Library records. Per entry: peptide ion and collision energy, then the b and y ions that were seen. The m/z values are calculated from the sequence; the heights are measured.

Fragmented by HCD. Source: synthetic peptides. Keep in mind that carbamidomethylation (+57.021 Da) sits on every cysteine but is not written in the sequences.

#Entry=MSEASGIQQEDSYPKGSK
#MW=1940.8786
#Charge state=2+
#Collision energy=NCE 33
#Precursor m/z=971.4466
147.11  3 y1
219.08  12 b2
234.14  4 y2
291.17  22 y3
348.12  17 b3
419.16  11 b4
419.26  7 y4
506.19  3 b5
516.31  100 y5
563.21  9 b6
633.80  2 y11++
676.30  9 b7
679.38  9 y6
690.34  1 y12++
718.85  4 y13++
762.37  12 y14++
766.41  29 y7
797.89  9 y15++
804.36  3 b8
862.41  6 y16++
881.44  18 y8
905.93  7 y17++
932.41  3 b9
1010.48  22 y9
1138.54  24 y10
1176.48  1 b11
1263.52  1 b12
1266.60  31 y11
1379.68  6 y12
1436.70  16 y13
1523.73  12 y14
1594.77  1 y15

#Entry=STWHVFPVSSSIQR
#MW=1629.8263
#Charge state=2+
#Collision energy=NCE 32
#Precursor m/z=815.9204
175.12  11 y1
303.18  2 y2
503.29  2 y4
512.23  38 b4
590.33  2 y5
611.29  35 b5
628.84  10 y11++
677.36  5 y6
721.88  7 y12++
758.36  11 b6
772.40  2 y13++
776.43  2 y7
873.48  83 y8
1020.55  100 y9
1119.62  45 y10
1256.67  9 y11

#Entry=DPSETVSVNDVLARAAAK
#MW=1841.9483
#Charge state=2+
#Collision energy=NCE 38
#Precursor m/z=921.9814
147.11  6 y1
213.09  36 b2
218.15  6 y2
289.19  5 y3
300.12  44 b3
360.22  8 y4
429.16  20 b4
516.33  11 y5
530.21  29 b5
587.36  15 y6
607.85  3 y12++
629.28  10 b6
700.45  21 y7
716.31  4 b7
799.51  56 y8
864.47  4 y17++
914.54  17 y9
1028.58  62 y10
1127.65  30 y11
1214.69  100 y12
1313.75  35 y13
1414.80  29 y14
1543.84  6 y15
1630.88  5 y16

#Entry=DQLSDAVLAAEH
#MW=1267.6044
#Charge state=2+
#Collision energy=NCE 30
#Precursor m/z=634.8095
156.08  15 y1
244.09  100 b2
285.12  8 y2
356.16  17 y3
357.18  15 b3
427.19  22 y4
444.21  3 b4
540.28  23 y5
630.27  2 b6
639.35  11 y6
710.38  9 y7
729.34  2 b7
825.41  13 y8
912.44  35 y9
913.46  13 b9
1025.53  22 y10

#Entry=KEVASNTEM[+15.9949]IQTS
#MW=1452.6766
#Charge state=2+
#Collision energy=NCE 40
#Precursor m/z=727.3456
106.05  52 y1
207.10  100 y2
258.14  39 b2
335.16  18 y3
357.21  52 b3
365.69  10 b7++
428.25  52 b4
430.21  12 b8++
503.73  16 b9++
515.28  22 b5
629.33  34 b6
730.37  47 b7
859.42  98 b8
1006.45  99 b9
1119.54  21 b10

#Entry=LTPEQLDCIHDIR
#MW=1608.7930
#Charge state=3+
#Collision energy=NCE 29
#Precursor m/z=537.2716
175.12  12 y1
215.14  30 b2
270.65  7 y4++
288.20  65 y2
403.23  12 y3
407.21  9 y6++
464.72  9 y7++
521.26  14 y8++
540.29  28 y4
585.29  23 y9++
649.81  23 y10++
653.37  9 y5
698.34  100 y11++
748.86  5 y12++
813.40  16 y6
928.43  23 y7
1041.51  19 y8
1169.57  14 y9

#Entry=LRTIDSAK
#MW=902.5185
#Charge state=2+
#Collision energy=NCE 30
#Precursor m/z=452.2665
147.11  98 y1
218.15  16 y2
270.19  5 b2
305.18  54 y3
343.70  4 b6++
371.24  3 b3
395.72  4 y7++
420.21  5 y4
484.32  7 b4
533.29  2 y5
599.35  100 b5
634.34  12 y6
686.38  48 b6
757.42  58 b7
790.44  3 y7